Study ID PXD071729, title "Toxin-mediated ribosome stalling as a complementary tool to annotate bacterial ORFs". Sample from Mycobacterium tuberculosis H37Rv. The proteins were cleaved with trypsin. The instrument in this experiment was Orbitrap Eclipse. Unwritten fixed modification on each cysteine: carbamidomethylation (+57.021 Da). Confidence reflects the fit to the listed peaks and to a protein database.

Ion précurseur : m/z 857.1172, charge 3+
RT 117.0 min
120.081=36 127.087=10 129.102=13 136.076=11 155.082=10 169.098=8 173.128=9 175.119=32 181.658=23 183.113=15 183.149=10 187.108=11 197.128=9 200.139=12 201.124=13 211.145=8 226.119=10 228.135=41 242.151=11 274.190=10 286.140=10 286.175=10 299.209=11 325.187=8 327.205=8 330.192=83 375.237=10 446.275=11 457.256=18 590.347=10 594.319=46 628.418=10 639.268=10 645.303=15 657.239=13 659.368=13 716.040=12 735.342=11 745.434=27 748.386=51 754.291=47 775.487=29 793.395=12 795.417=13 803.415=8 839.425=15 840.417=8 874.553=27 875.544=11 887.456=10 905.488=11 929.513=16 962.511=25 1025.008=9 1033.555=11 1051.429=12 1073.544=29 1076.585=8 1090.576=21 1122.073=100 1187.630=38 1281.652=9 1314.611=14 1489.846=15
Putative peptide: AGVVPPAEEDDPAEW(kyn)KVFLNLLR
Probability correct: 35%
Not ruled out: another sequence or form (confidence 65%)
Assigned peaks: y1 175.119, y5 628.418, y6 775.487, y7 874.553, y12 1489.846, y12++ 745.434, y17++ 1025.008, y18++ 1073.544, y19++ 1122.073, b3 228.135, b4 327.205, a3 200.139, a4 299.209, KVF internal 375.237, PPAEED internal 639.268, PAEEDD internal 657.239, F immonium 120.081